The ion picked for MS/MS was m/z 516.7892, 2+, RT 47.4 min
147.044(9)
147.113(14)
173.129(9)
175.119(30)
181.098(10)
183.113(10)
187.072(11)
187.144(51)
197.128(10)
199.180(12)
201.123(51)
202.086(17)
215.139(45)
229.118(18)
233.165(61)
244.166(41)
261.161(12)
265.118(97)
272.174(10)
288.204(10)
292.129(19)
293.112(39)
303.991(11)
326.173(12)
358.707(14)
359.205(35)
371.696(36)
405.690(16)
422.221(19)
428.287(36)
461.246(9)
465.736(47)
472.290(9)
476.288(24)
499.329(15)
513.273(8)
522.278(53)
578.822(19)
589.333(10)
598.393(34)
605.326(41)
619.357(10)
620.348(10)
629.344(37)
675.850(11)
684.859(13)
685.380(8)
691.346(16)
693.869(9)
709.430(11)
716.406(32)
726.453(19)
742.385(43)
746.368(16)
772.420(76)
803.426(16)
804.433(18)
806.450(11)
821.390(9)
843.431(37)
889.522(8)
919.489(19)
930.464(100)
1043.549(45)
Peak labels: 147.11 is y1 +K, 428.29 is y4 +PLA, 772.42 is y7 +SEQ, 919.49 is y8 +F, 261.16 is b2 +LF, 201.12 is y2-NH3, 233.17 is a2
Suggested sequence: LFSEQPLAK - 99%
Mods: none
Precursor mass error: -1.3 ppm
Share of listed intensity explained: 17%
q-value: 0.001
Residues whose order the peaks leave open: S3-Q5, P6-A8
Apparently also in the isolation window: YETLISTHESTIR (3+), giving 175.12 is y1, 288.20 is y2, 293.11 is b2, 605.33 is y5, 742.39 is y6, 843.43 is y7, 930.46 is y8, 1043.55 is y9

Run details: Sample species: Bos taurus. Sample conditions: material: testes parenchyma. Proteins were subjected to digestion with trypsin. Fragmentation was carried out by HCD, with Q Exactive as the instrument.